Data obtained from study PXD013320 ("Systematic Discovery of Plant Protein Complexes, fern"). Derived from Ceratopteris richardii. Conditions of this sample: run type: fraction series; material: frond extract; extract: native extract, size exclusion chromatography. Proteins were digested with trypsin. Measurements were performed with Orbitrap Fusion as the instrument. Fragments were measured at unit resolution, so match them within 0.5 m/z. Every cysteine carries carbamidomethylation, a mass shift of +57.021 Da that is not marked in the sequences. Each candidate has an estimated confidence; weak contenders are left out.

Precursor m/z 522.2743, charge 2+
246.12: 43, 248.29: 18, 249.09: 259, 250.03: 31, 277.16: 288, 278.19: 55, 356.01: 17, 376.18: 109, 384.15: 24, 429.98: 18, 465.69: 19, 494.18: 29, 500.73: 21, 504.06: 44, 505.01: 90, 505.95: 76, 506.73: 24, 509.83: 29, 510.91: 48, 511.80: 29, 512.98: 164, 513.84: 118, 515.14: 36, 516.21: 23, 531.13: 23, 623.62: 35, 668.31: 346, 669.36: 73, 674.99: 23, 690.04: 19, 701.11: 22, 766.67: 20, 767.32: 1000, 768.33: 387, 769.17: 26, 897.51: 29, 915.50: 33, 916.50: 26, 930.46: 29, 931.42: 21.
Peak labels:
- 668.31: y6
- 767.32: y7
- 384.15: y7²⁺
- 930.46: y8
- 277.16: b2
- 376.18: b3
- 897.51: b8
- 249.09: a2
- 512.98: p-H2O²⁺
- 669.36: y6 M+1
- 768.33: y7 M+1
- 931.42: y8 M+1
Proposed sequence: LYVYDAATK (confident, 99%)
Formula: C49H74N10O15
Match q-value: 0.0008
Protein: Aconitate hydratase (KP509_20G029300, A0A8T2SEQ8)
Location: 844-852